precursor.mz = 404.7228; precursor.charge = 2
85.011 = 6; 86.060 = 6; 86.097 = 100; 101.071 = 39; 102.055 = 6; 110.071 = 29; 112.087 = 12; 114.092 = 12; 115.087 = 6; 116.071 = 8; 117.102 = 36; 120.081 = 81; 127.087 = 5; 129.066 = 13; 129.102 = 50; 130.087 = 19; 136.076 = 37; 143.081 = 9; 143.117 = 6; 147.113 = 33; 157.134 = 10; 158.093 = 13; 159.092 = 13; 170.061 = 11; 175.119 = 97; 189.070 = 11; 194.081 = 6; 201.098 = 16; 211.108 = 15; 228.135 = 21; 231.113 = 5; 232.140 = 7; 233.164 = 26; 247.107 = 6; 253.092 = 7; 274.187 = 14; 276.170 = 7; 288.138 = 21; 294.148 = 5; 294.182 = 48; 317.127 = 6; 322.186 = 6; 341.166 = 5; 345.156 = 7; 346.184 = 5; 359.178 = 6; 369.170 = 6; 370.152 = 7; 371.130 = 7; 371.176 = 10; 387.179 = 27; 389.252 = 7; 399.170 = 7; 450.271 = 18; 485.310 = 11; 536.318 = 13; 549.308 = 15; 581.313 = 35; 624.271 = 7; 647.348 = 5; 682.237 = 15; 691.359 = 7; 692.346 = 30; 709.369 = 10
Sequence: VQMGVFK
Assignment confidence: 0.99
Mods: none; Formula: C37H61N9O9S; Calculated monoisotopic mass: 807.4313 Da; Precursor mass error: -0.3 ppm; Matched intensity: 40%; Backbone bonds with an ion: 5 of 6; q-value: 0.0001; Protein match: Acyl-coenzyme A oxidase (101744530, A0A8R2AS21); Position in protein: 101-107; Protein's organism: Bombyx mori; Measured neutral mass: 807.431 Da; Order taken from the database: G4-V5
Peak annotations:
ion	m/z
imm. Q	101.071
imm. F	120.081
y1-H2O+	129.102
y1-NH3+	130.087
y1+	147.113
b2-NH3+	211.108
b2+	228.135
y2-H2O+	276.170
internal MGV	288.138
y2+	294.182
internal QMG	317.127
b3-H2O+	341.166
b3+	359.178
b4-NH3+	399.170
y4+	450.271
y5+	581.313
y6-NH3+	692.346
y6+	709.369

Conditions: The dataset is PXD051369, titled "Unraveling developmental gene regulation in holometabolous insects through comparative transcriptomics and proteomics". Sample organism: Bombyx mori. Sample conditions: material: whole animal; time: egg, freshly laid (white); stage: egg. enzyme=trypsin. Fragmentation: HCD; instrument: Orbitrap Exploris 480.